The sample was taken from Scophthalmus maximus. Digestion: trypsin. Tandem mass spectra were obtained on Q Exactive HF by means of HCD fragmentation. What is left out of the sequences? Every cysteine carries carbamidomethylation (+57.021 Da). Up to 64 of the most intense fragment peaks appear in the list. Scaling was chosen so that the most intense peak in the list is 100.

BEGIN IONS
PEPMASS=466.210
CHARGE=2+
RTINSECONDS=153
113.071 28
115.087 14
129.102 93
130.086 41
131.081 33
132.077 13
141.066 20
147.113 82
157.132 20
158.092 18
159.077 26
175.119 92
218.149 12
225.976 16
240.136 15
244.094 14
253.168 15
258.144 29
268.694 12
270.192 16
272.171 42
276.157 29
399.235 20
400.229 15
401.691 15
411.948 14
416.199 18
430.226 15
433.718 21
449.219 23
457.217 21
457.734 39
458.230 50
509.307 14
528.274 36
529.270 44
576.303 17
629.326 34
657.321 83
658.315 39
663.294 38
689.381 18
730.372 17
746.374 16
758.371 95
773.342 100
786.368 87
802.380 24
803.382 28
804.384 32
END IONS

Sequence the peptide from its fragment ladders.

The neutral mass calculated from the precursor m/z 466.210 and charge 2+ is 930.405 Da.

The y-ion series, read from the C-terminus, with a start of 19.018 (water plus a proton):
y1 175.119: +156.101 = R
y2 272.171: +97.052 = P
y3 400.229: +128.058 = Q
y4 529.270: +129.041 = E
y5 658.315: +129.045 = E
y6 773.342: +115.027 = D
From the final y ion to the full peptide (MH+): 158.07 = perhaps A + S, or G + T (order unknown)

What the steps support is <158.07>DEEQPR; they leave the rest open.

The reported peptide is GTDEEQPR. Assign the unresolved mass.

GT weighs 158.069, for the gap of 158.07.
Whole peptide: calculated 930.404 Da, measured 930.405.

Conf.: 99%
Interpreted peaks:
mz,ion
773.342,y6
175.119,y1
529.270,y4
272.171,y2
658.315,y5
131.081,a2
159.077,b2
141.066,b2-H2O
158.092,y1-NH3
400.229,y3